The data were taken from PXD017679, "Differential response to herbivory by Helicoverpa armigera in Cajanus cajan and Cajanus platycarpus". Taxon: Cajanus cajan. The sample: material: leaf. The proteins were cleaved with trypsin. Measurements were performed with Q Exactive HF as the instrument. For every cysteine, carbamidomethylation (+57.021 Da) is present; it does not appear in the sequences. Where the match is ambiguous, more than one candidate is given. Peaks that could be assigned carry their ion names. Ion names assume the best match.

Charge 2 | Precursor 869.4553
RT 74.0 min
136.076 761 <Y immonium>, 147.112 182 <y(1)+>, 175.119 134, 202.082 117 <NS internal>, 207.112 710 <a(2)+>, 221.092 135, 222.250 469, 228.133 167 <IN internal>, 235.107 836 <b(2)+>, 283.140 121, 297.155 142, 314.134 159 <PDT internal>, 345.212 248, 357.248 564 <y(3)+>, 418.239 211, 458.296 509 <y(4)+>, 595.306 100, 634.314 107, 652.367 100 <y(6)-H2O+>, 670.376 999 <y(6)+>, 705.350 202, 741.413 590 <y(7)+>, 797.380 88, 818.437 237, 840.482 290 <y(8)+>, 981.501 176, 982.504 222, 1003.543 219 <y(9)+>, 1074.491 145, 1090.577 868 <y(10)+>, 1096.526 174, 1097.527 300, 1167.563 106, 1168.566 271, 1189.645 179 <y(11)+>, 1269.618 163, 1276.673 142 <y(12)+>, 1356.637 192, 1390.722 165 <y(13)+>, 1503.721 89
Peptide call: YAINSVSYVAPDTPLK (prob. 0.99)
Chemical formula: C80H124N18O25 | Precursor error: -1.4 ppm | Share of listed intensity explained: 65% | Bonds covered: 12 of 15